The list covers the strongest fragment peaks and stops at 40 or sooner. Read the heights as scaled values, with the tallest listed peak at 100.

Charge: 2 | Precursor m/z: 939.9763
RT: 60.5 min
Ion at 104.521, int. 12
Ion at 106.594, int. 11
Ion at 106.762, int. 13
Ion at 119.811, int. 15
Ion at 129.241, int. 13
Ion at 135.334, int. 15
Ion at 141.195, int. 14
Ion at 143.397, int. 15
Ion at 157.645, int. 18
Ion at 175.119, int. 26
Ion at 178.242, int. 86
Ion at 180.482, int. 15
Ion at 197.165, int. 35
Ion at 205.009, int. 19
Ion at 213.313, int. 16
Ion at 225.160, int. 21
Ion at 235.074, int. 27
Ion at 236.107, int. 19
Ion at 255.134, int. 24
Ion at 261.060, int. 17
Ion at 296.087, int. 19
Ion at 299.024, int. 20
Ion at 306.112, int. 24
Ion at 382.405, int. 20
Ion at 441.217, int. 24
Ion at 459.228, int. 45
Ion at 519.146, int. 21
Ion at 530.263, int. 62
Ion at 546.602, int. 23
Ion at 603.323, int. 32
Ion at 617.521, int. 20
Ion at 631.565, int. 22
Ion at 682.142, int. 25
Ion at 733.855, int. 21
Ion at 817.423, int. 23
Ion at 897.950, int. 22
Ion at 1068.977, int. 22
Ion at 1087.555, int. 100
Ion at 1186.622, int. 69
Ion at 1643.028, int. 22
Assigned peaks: 175.119 (y1+ +R), 603.323 (y4+ +LWE), 817.423 (y6+ +VD), 1087.555 (y9+ +GNV), 1186.622 (y10+ +V), 225.160 (b2+ +(+26)-VV), 459.228 (b4+ +SM(ox)), 530.263 (b5+ +A), 441.217 (b4-H2O+), 197.165 (a2+), 235.074 (internal SM(ox)), 306.112 (internal SM(ox)A)
Best match: (+26)-VVSM(ox)AYVGNVVDLWER
Confidence: probable, 90%
Modifications: an acetaldehyde adduct on the N-terminus and oxidation on M4 | Calculated monoisotopic mass: 1877.9346 Da | Precursor error: +1.8 ppm | Bond coverage: 8 of 15 | Source protein: Urocanate hydratase (hutU, A0A2A6EE48) | Species: Prevotella intermedia

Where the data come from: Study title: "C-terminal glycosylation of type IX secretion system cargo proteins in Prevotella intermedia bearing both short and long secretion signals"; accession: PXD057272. This sample is of Prevotella intermedia ATCC 25611 = DSM 20706 origin. Enzyme used for proteolysis: trypsin. Recorded on Orbitrap Fusion Lumos.